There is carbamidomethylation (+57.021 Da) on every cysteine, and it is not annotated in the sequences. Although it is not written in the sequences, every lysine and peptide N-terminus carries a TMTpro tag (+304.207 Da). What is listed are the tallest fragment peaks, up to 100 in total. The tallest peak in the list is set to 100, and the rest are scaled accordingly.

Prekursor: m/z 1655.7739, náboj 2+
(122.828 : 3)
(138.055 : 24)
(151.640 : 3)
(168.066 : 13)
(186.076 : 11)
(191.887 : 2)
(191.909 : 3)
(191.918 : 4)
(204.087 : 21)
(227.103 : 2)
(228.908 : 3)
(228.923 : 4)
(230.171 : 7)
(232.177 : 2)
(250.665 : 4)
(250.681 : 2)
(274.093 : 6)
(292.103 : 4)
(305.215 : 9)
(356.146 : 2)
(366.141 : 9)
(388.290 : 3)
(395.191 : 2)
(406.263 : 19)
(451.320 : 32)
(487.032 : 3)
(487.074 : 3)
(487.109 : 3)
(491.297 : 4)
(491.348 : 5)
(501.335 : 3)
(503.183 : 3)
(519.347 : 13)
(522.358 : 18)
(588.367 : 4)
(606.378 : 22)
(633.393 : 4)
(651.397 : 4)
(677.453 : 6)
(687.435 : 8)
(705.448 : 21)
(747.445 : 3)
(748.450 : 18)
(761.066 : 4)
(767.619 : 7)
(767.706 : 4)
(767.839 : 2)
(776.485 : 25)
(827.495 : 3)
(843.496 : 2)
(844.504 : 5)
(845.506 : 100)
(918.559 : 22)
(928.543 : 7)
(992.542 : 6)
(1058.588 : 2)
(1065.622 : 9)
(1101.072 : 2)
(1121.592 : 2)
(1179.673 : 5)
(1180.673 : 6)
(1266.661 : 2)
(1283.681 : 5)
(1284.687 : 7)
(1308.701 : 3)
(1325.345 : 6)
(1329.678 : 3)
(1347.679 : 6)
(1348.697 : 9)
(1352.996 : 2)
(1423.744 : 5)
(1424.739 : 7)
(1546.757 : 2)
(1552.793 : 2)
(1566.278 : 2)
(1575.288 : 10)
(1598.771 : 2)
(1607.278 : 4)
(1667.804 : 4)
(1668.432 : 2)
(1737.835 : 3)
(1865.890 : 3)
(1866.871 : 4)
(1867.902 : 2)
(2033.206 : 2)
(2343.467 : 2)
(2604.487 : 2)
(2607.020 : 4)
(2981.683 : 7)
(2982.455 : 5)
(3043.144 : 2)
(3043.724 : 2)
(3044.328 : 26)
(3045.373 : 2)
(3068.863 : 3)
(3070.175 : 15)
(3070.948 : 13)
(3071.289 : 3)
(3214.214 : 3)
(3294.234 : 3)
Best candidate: TLSVAAAFNEDEDS(+79.97)EPEEM(+15.99)PPEAK
Probability: 0.99
Could also be: nothing close
Modifications: phosphorylation on S14 and oxidation on M19
Molecular formula: C126[13C]14H219N28[15N]4O55PS
Calculated mass: 3309.5133 Da
Protein match: PEST proteolytic signal-containing nuclear protein (Pcnp, Q6P8I4)
Location: 106-129
Order taken from the database: E10-D11, S14-E15, P16-E17
Peak identities:
y1	451.320
y2	522.358
y3	651.397
y4	748.450
y5	845.506
y6	992.542
y7	1121.592
y9	1347.679
b1	406.263
b2	519.347
b3	606.378
b4	705.448
b5	776.485
b7	918.559
b8	1065.622
b9	1179.673
b11	1423.744
b12	1552.793
b13	1667.804
y3-H2O	633.393
y5-H2O	827.495
y6-CH4SO	928.543
y9-CH4SO	1283.681
y9-H2O	1329.678
b2-H2O	501.335
b3-H2O	588.367
b4-H2O	687.435
b15-H3PO4	1865.890
a2	491.348
a4	677.453
int. EP	227.103
int. EPE	356.146
int. PPEA	395.191
int. PEEM(+15.99)	503.183
intact tag	305.215
b9 M+1	1180.673
y9-CH4SO M+1	1284.687
b11 M+1	1424.739

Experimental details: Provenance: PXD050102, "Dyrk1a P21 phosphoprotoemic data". Species: Mus musculus. Whole brains snap-frozen, trypsin-digested, fractionated by solid-phase extraction; phosphopeptides enriched by site-specific antibody immunoaffinity (protein A beads); LC-MS/MS on Orbitrap Fusion. Sample conditions: material: whole brain; time: postnatal day 21; extract: phosphopeptide immunoaffinity enrichment. Protease: trypsin. For these measurements the instrument was Orbitrap Fusion and fragmentation was done by HCD.